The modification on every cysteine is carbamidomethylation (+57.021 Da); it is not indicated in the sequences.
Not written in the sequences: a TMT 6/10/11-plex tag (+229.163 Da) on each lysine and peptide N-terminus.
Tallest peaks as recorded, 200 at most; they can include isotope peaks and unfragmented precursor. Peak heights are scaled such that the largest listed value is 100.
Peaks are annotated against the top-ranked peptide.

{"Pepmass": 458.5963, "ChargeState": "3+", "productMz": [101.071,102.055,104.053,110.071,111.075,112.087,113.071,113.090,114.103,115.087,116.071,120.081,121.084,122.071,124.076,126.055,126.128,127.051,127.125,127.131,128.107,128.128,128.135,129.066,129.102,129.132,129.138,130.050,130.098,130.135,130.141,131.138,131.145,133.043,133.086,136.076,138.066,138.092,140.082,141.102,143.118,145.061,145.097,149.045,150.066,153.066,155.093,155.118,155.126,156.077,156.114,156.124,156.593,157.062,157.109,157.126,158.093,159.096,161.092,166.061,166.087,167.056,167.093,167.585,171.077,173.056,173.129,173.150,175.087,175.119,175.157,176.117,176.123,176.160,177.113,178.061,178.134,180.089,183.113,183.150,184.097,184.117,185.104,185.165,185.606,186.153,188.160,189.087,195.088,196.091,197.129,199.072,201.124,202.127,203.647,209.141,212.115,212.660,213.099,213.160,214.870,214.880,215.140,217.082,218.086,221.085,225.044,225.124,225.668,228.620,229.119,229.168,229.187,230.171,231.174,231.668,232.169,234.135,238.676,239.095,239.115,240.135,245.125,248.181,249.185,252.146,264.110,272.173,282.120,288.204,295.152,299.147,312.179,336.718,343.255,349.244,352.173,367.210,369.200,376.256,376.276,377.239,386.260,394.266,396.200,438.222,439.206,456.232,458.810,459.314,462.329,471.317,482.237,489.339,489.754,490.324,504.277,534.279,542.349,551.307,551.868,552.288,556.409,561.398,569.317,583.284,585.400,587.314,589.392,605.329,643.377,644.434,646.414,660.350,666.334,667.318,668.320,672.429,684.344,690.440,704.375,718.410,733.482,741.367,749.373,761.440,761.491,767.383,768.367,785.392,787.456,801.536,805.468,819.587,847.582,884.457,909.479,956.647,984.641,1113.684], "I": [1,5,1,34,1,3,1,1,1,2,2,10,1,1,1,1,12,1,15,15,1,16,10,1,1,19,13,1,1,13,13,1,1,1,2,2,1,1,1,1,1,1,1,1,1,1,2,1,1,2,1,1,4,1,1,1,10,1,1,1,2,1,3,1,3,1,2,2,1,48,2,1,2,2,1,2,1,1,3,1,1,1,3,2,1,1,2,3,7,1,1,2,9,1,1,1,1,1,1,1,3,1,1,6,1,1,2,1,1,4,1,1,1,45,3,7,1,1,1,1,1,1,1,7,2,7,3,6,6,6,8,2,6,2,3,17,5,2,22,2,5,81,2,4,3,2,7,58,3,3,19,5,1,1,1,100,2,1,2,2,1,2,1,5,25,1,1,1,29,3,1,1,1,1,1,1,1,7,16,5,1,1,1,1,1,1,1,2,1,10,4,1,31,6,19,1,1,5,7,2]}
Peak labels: {"175.119": "y1 +R", "312.179": "y2 +H", "156.593": "y2 2+", "369.200": "y3 +G", "185.104": "y3 2+", "456.232": "y4 +S", "228.620": "y4 2+", "569.317": "y5 +L", "684.344": "y6 +D", "785.392": "y7 +T", "884.457": "y8 +V", "377.239": "b1 +F", "490.324": "b2 +I", "589.392": "b3 +V", "690.440": "b4 +T", "805.468": "b5 +D", "157.109": "y1-H2O", "158.093": "y1-NH3", "295.152": "y2-NH3", "352.173": "y3-NH3", "438.222": "y4-H2O", "439.206": "y4-NH3", "551.307": "y5-H2O", "552.288": "y5-NH3", "666.334": "y6-H2O", "667.318": "y6-NH3", "767.383": "y7-H2O", "768.367": "y7-NH3", "672.429": "b4-H2O", "787.456": "b5-H2O", "349.244": "a1", "462.329": "a2", "561.398": "a3", "127.051": "internal SG-H2O", "145.061": "internal SG", "167.093": "internal GH-CO", "173.129": "internal VT-CO", "183.113": "internal VT-H2O", "185.165": "internal IV-CO", "189.087": "internal TD-CO", "195.088": "internal GH", "199.072": "internal TD-H2O", "201.124": "internal VT", "213.160": "internal IV", "217.082": "internal TD", "229.119": "internal DL", "264.110": "internal SGH-H2O", "282.120": "internal SGH", "110.071": "imm H", "112.087": "imm R-NH3", "120.081": "imm F", "230.171": "tag ion", "126.128": "reporter", "127.125": "reporter", "127.131": "reporter", "128.128": "reporter", "128.135": "reporter", "129.132": "reporter", "129.138": "reporter", "130.135": "reporter", "130.141": "reporter", "131.138": "reporter", "131.145": "reporter", "111.075": "imm H isotope", "113.090": "imm R-NH3 isotope", "121.084": "imm F isotope", "159.096": "y1-NH3 isotope", "176.123": "y1 isotope", "184.117": "internal VT-H2O isotope", "185.606": "y3 2+ isotope", "196.091": "internal GH isotope", "202.127": "internal VT isotope", "218.086": "internal TD isotope", "231.174": "tag ion isotope"}
Proposed sequence: FIVTDLSGHR
Posterior probability: 99%
Chemical formula: C59[13C]4H101N16[15N]O17; Monoisotopic mass: 1372.7666 Da; Precursor mass error: +0.4 ppm; Intensity explained: 80%; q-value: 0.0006; Taxon: Homo sapiens; Observed mass: 1372.767 Da; Order not shown by the fragments: none

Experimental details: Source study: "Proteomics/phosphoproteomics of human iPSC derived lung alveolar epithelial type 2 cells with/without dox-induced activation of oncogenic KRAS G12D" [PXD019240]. The sample under study is from Homo sapiens. Experimental condition: strain: iPSC line with NKX2-1 GFP and SFTPC tdTomato reporters; material: iPSC-derived alveolar epithelial type 2 cells; genotype: doxycycline-inducible KRAS G12D in AAVS1; extract: whole proteome; tmt mix: doxycycline vs vehicle. Enzyme: trypsin. Data were collected on Q Exactive HF-X. These are deconvoluted peaks, so an ion of higher charge, the precursor included, can appear at its 1+ m/z.